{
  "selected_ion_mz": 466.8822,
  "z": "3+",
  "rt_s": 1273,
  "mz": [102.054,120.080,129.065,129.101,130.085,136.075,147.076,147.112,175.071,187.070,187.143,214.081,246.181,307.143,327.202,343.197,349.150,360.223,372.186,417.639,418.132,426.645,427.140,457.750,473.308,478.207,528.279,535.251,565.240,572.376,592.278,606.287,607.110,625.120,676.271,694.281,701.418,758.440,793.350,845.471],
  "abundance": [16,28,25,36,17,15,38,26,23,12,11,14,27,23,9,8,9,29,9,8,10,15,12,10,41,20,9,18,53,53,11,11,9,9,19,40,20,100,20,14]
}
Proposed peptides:
  VSANYAVESGNC(cam)K (very strong)
Modifications: carbamidomethylation on C12
Elemental formula: C57H91N17O22S
Calculated mass: 1397.6245 Da
Mass error: +0.2 ppm
Backbone bonds with an ion: 8 of 12
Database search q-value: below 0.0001
Protein: Outer envelope pore protein 24, chloroplastic (OEP24, O49929)
Protein positions: 111-123
Peak annotations: 565.240: y5; 694.281: y6; 129.101: y1-H2O; 147.112: y1; 307.143: y2; 478.207: y4; 793.350: y7; 676.271: y6-H2O; 535.251: b5; 130.085: y1-NH3; 102.054: imm E; 136.075: imm Y; 606.287: b6; 349.150: internal ANY; 372.186: b4
Probably mixed in: SSGEVINVK/2 at m/z 466.76, with 175.071: b2; 246.181: y2; 360.223: y3; 473.308: y4; 572.376: y5; 701.418: y6; 758.440: y7; 845.471: y8

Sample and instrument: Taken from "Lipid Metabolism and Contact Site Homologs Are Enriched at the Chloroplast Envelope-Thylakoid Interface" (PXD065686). This sample is of Lathyrus oleraceus origin. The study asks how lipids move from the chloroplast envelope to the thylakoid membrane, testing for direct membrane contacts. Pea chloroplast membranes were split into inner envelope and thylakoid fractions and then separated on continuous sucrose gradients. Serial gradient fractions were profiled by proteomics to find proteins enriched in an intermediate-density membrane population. enzyme=trypsin. Acquisition instrument: Orbitrap Eclipse.